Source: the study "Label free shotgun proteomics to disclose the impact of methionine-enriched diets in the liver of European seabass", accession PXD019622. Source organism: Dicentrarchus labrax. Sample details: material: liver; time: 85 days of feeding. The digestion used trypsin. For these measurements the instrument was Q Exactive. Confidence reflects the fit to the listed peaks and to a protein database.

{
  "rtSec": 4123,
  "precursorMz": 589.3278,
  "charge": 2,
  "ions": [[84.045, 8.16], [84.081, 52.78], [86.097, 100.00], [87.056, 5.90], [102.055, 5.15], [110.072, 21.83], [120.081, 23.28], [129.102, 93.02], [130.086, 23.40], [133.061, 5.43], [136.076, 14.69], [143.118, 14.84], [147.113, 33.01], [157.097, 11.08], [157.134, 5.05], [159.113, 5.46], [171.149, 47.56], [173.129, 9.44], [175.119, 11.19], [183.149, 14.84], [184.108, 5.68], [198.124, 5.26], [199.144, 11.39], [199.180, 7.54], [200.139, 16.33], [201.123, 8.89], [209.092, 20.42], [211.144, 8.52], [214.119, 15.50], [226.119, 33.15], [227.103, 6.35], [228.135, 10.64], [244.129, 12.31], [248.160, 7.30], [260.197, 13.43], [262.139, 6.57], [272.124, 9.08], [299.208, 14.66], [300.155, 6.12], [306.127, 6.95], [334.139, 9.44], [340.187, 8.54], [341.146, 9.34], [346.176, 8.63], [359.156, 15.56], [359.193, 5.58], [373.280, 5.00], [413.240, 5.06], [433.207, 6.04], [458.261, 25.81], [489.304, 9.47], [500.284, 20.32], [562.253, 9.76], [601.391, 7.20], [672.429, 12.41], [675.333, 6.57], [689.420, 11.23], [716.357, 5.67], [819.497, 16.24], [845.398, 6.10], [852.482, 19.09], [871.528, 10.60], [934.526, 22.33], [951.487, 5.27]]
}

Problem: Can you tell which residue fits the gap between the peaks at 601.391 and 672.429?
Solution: The gap equals 71.038 and corresponds to alanine (A), which has a residue mass of 71.037.

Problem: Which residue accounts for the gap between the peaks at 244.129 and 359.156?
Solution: Gap 115.027: aspartate (D), residue mass 115.027.

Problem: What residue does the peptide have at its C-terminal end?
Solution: The residue is lysine (K).

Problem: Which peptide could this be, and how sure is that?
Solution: DKDFAVEIIK
Assignment confidence: high
Other contenders: DKDFAIEVIK - very low
The fragments do not clearly separate these candidates.

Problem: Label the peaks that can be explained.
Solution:
mz,ion
147.11,y1
260.20,y2
373.28,y3
601.39,y5
672.43,y6
819.50,y7
934.53,y8
244.13,b2
359.16,b3
129.10,y1-H2O
130.09,y1-NH3
226.12,b2-H2O
227.10,b2-NH3
341.15,b3-H2O
300.16,int. AVE
334.14,int. DFA
413.24,int. AVEI
433.21,int. DFAV
84.05,Imm-E-H2O
84.08,Imm-K-NH3
86.10,Imm-L/I
102.06,Imm-E
120.08,Imm-F
Probable second peptide in the scan: VGGIYTVIQTK, 2+, precursor 589.84. Ions: b2 157.10, b3 214.12, y2 248.16, y4 489.30, y6 689.42, y7 852.48